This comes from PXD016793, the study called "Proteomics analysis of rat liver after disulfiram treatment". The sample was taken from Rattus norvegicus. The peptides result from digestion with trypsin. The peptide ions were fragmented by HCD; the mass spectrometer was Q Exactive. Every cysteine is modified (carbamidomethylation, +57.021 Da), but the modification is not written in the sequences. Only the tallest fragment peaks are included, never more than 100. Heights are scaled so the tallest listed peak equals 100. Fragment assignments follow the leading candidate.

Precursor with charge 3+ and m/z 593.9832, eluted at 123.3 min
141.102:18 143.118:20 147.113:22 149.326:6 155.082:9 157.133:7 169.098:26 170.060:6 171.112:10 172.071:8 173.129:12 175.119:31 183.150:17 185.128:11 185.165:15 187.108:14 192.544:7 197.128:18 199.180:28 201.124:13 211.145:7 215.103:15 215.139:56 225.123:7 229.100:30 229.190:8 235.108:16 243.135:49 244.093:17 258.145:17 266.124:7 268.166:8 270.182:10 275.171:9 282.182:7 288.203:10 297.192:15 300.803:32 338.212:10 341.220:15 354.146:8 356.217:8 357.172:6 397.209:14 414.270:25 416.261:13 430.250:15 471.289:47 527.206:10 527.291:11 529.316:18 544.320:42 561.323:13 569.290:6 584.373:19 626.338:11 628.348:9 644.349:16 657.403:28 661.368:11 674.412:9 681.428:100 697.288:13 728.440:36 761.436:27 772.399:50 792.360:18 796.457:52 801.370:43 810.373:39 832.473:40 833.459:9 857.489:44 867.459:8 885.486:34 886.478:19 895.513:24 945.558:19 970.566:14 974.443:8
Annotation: 175.119 y1 +R | 288.203 y2 +L | 416.261 y3 +Q | 544.320 y4 +Q | 657.403 y5 +L | 728.440 y6 +A | 857.489 y7 +E | 970.566 y8 +L | 266.124 b2 +QH | 697.288 b6 | 810.373 b7 +L | 527.291 y4-NH3 | 792.360 b7-H2O
Top hit: QHSQDTLLEALQQLR
How sure: 99%
PTMs: none; Molecular formula: C75H126N24O26; Monoisotopic mass: 1778.9275 Da; Mass error: +0.1 ppm; Explained intensity: 19%; Backbone bonds with an ion: 10 of 14; Measured neutral mass: 1778.928 Da; Residues whose order the peaks leave open: Q1-H2, S3-T6
Likely interfering peptide: KMGLVDQLVDPLGPGIK, charge 3, m/z 594.01; its peaks: 147.113 y1 | 414.270 y4 | 430.250 b4 | 471.289 y5 | 529.316 b5 | 584.373 y6 | 681.428 y7 | 772.399 b7 | 796.457 y8 | 885.486 b8